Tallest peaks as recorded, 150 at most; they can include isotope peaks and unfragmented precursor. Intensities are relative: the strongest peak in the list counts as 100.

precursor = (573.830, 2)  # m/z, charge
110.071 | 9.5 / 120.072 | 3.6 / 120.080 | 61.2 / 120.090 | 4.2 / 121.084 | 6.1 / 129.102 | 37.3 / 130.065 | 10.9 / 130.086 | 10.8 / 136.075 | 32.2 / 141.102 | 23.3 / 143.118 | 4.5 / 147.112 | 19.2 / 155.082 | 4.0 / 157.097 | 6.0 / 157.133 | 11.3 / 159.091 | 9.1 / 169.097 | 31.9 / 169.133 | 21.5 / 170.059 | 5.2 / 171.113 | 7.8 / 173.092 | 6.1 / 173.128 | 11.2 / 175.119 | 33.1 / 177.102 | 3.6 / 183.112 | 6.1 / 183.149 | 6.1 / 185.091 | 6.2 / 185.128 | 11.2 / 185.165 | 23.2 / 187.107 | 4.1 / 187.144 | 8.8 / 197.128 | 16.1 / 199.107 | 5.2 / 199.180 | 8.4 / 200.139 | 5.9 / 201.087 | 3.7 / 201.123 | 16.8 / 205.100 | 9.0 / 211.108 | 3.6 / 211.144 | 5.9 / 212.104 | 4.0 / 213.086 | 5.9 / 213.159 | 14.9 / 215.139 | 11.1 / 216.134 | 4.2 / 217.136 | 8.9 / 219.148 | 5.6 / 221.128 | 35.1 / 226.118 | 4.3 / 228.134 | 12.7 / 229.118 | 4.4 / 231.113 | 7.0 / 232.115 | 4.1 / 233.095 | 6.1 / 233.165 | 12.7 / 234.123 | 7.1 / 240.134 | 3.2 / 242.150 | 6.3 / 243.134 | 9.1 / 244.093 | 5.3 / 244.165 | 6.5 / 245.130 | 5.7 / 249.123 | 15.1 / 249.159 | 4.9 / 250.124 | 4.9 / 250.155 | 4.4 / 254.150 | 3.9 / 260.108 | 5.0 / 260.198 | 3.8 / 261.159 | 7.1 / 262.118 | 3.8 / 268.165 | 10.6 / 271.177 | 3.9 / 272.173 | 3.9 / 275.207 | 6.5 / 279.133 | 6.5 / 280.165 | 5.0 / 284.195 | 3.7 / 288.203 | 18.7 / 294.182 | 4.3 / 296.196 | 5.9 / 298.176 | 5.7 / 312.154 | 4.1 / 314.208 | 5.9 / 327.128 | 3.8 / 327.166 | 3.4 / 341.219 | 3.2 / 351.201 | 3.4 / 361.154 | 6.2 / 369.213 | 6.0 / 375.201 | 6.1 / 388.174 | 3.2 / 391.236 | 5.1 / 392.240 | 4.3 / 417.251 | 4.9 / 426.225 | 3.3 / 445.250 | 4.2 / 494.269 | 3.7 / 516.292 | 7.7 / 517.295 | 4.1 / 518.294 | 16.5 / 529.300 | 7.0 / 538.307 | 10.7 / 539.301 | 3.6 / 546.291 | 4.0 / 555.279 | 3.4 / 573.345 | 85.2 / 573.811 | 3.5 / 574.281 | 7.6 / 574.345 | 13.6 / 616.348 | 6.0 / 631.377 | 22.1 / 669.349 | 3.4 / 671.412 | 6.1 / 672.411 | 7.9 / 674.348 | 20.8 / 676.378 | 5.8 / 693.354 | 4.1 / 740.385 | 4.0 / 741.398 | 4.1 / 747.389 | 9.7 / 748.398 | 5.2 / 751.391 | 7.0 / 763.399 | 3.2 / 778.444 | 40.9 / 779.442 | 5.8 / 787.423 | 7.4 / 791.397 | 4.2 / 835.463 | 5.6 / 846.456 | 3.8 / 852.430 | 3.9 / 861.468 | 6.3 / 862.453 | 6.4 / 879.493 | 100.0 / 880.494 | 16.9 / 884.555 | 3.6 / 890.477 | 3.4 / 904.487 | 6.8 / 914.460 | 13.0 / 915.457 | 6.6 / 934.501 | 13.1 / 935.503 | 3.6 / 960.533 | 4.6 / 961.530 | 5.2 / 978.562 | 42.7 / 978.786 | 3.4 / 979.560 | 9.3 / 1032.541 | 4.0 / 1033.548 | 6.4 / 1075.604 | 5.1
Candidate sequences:
* APVTFLTELR: 0.99
Mods: none | Observed mass: 1145.645 Da | Residues the ladder does not order: T7-E8
Ion assignments:
m/z 120.080: F immonium
m/z 121.084: F immonium M+1
m/z 141.102: a2
m/z 169.097: b2
m/z 175.119: y1
m/z 250.155: b3-H2O
m/z 268.165: b3
m/z 271.177: y2-NH3
m/z 280.165: PVT-H2O internal
m/z 288.203: y2
m/z 298.176: PVT internal
m/z 341.219: a4
m/z 351.201: b4-H2O
m/z 369.213: b4
m/z 518.294: y4
m/z 529.300: y9-H2O²⁺
m/z 538.307: y9²⁺
m/z 631.377: y5
m/z 778.444: y6
m/z 779.442: y6 M+1
m/z 879.493: y7
m/z 880.494: y7 M+1
m/z 961.530: y8-NH3
m/z 978.562: y8
m/z 979.560: y8 M+1
m/z 1075.604: y9

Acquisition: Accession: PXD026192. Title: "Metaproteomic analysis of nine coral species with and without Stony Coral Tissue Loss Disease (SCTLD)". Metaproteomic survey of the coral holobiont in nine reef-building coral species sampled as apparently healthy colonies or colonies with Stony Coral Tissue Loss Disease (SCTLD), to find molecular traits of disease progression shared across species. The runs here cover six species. Sample conditions: organism: Meandrina meandrites; material: coral nubbin (tissue with skeleton). enzyme=trypsin. Instrument | Orbitrap Fusion Lumos.